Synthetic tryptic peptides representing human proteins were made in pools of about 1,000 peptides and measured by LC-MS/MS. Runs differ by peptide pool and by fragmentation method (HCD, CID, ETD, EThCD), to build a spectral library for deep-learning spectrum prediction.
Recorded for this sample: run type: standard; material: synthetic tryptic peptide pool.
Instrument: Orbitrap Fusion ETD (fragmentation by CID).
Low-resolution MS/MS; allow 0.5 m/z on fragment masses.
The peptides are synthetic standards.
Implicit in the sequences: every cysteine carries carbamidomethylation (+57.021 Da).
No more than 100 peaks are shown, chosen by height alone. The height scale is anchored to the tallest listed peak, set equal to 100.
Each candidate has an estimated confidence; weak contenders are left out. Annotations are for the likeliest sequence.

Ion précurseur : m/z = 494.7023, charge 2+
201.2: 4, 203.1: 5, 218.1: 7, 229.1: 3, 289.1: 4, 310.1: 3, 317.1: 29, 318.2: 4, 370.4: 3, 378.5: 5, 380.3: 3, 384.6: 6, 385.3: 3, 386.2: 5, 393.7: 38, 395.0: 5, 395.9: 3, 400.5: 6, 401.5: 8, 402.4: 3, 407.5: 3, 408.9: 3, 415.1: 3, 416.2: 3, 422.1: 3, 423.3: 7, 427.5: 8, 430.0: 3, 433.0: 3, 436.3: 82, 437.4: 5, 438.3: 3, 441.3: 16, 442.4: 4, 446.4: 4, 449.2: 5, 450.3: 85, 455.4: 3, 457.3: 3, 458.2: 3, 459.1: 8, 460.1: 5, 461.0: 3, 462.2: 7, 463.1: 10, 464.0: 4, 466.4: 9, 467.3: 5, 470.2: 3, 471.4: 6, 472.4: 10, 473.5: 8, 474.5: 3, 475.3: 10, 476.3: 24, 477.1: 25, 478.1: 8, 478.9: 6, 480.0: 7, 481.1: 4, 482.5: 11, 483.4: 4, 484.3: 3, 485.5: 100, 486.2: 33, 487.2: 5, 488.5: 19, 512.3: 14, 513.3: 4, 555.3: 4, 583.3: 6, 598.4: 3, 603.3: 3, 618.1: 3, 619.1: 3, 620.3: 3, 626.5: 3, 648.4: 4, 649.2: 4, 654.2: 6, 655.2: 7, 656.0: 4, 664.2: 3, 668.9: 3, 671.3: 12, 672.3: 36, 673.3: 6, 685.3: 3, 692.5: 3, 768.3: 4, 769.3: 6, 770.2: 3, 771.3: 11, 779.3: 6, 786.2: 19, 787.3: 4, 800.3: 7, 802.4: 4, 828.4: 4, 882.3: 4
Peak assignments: y(2) at 203.1 | b(2) at 218.1 | a(3) at 289.1 | b(3) at 317.1 | b(7)²⁺ at 393.7 | b(8)²⁺ at 450.3 | b(4)-H2O at 459.1 | b(4) at 477.1 | b(4)+i at 478.1 | prec-H2O²⁺ at 485.5 | y(5) at 512.3 | y(5)+i at 513.3 | b(6) at 671.3 | y(6) at 672.3 | y(6)+i at 673.3 | b(7)-H2O at 768.3 | y(7) at 771.3 | b(7) at 786.2 | b(7)+i at 787.3 | y(8) at 828.4
Proposed peptide: CGVCGHDLA, probability 0.99
Precursor error: -0.2 ppm; Neutral mass: 987.390 Da; Termini: one end was not made by the enzyme; Order taken from the database: G5-H6